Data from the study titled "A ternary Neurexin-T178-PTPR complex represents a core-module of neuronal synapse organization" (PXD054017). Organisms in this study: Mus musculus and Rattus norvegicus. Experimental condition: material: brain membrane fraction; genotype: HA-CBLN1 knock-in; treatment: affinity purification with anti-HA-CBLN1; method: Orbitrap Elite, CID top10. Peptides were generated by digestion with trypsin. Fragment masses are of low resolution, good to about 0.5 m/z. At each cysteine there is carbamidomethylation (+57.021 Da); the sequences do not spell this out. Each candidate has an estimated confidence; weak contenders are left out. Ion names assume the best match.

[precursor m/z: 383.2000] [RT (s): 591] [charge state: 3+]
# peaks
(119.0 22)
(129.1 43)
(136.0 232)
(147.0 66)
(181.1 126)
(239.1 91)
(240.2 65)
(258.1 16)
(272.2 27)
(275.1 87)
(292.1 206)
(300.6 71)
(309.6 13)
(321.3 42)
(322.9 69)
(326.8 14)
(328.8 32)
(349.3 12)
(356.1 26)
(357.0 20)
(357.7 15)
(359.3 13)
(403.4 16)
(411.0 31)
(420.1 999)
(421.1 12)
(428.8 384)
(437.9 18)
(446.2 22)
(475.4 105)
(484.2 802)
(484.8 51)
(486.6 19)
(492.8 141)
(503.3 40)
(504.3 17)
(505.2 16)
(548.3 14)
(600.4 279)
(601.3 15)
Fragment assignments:
136.0 → immonium Y
272.2 → y2
275.1 → b2-NH3 or b4++
292.1 → b2
300.6 → y6++
420.1 → b3
421.1 → b3 isotope
428.8 → y8++
446.2 → y4
492.8 → y9++
503.3 → y5
504.3 → y5 isotope
600.4 → y6
601.3 → y6 isotope
What it could be:
1) YQQKPGSSPR (confident, 99%)
Modifications: none; Calculated mass: 1146.5782 Da; Precursor error: +0.0 ppm; Backbone bonds with an ion: 7 of 9; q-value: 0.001; Observed mass: 1146.578 Da; Specificity: one end was not made by the enzyme; Stretches of unproven order: P9-R10